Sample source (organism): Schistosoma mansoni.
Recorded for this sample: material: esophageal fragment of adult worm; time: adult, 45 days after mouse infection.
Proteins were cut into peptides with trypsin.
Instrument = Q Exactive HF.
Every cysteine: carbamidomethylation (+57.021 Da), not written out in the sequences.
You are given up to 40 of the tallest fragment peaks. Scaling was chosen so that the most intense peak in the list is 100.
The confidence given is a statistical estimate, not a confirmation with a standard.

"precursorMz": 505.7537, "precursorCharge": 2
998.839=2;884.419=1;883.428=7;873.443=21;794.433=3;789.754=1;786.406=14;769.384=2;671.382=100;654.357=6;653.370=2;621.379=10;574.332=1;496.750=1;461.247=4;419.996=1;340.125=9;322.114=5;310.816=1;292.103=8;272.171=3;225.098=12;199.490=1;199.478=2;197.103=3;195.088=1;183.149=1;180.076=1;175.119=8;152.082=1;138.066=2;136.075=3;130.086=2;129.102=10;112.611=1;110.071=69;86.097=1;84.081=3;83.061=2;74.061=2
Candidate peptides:
1. HSDPISQAR (prob. 99%)
PTMs: none
Monoisotopic mass: 1009.4941 Da
Precursor mass error: -1.2 ppm
Bond coverage: 6 of 8
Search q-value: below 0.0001
From protein: Calcium-transporting ATPase (SMA1, Q27779)
Residues: 191-199
Taxon: Schistosoma mansoni
What each peak is:
175.119  y1 +R
461.247  y4 +SQA
574.332  y5 +I
671.382  y6 +P
786.406  y7 +D
873.443  y8 +S
225.098  b2 +HS
340.125  b3 +D
653.370  y6-H2O
654.357  y6-NH3
769.384  y7-NH3
322.114  b3-H2O
197.103  a2
496.750  p-H2O++
86.097  imm L/I
110.071  imm H